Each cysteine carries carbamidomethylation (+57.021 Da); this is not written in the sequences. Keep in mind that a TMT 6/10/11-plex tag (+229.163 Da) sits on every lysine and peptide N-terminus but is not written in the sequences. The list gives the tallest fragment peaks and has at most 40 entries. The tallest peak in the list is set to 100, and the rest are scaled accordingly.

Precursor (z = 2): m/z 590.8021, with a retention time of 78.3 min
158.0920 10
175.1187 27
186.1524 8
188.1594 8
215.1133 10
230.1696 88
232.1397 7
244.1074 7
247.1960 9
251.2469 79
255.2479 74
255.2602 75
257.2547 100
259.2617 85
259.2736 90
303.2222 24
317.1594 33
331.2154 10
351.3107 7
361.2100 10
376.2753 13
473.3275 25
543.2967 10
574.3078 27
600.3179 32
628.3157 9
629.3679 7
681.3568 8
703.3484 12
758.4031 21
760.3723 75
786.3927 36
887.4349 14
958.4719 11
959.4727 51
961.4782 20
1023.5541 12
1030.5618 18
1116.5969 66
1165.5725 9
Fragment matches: 158.0920 (y(1)-NH3), 175.1187 (y(1)), 215.1133 (y(2)-NH3), 230.1696 (whole tag), 232.1397 (y(2)), 303.2222 (a(1)), 331.2154 (b(1)), 543.2967 (b(3)-CH4SO), 574.3078 (y(5)), 600.3179 (b(4)-CH4SO), 703.3484 (y(6)), 786.3927 (b(5)-CH4SO)
What it could be:
  TM(ox)EGWVGR (prob. 90%)
Intensity explained: 24% | Cleavages seen: 5 of 7 | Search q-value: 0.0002 | Protein: Dyp-type peroxidase C-terminal domain-containing protein (MGAL_10B038734, A0A8B6GYJ9) | Position in protein: 271-278 | Protein's organism: Mytilus galloprovincialis

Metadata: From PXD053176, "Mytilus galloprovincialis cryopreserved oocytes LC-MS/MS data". Source species: Mytilus galloprovincialis. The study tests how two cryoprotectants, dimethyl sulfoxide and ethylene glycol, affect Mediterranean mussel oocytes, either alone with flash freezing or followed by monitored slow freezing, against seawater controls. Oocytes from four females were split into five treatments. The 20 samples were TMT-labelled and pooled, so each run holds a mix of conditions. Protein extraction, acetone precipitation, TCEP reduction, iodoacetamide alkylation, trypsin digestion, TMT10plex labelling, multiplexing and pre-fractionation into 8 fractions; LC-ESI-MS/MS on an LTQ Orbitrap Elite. Sample details: material: oocytes; multiplexed conditions: seawater control, DMSO 1.5 M, ethylene glycol 1.5 M, each cryoprotectant with flash freezing or monitored slow freezing; fraction: 5. Digested with trypsin. Instrument used: LTQ Orbitrap Elite.